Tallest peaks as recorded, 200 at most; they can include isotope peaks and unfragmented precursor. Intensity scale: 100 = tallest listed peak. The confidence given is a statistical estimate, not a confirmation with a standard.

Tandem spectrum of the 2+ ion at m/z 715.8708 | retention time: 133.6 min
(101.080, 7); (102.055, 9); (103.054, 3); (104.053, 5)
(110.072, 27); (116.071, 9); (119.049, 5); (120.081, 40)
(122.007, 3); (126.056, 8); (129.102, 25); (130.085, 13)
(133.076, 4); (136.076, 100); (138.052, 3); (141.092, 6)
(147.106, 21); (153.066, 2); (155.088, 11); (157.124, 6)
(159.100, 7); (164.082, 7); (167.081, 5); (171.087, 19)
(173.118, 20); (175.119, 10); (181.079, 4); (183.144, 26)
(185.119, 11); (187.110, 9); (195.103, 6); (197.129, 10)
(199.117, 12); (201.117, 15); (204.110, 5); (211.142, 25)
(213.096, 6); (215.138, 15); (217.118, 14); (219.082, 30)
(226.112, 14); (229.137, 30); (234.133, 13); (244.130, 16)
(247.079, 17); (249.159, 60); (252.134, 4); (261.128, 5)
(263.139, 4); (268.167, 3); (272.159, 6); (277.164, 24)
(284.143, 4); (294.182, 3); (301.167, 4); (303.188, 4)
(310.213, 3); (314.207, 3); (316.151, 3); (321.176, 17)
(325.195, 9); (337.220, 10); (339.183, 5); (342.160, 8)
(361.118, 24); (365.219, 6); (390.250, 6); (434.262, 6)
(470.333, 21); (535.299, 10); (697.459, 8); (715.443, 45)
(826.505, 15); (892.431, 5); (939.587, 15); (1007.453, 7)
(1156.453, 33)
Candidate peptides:
1) DMNMLEINPLIK: probable, 90%
PTMs: none
Elemental formula: C62H107N15O19S2
Theoretical neutral mass: 1429.7309 Da
Backbone bonds with an ion: 5 of 11
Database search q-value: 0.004
Protein: Succinate--CoA ligase [ADP-forming] subunit beta (sucC, A8FKV6)
Observed mass: 1429.727 Da
Residues whose order the peaks leave open: D1-N3, I7-N8, P9-K12
Fragment assignments: 470.333 y4, 697.459 y6, 826.505 y7, 939.587 y8, 361.118 b3, 129.102 y1-H2O, 130.085 y1-NH3, 219.082 a2, 102.055 imm E, 104.053 imm M

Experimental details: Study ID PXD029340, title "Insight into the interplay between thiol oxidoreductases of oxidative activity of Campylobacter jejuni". The sample was taken from Campylobacter jejuni subsp. jejuni 81116. Sample details: strain: 81116; genome: CP000814; material: cells; extract: periplasmic proteins (osmotic shock, TCA precipitation); medium: BHI with 5% fetal bovine serum; time: 16-18 h; setting: microaerobic, 37 °C. Proteolysis: trypsin. The measurements were made on Q Exactive.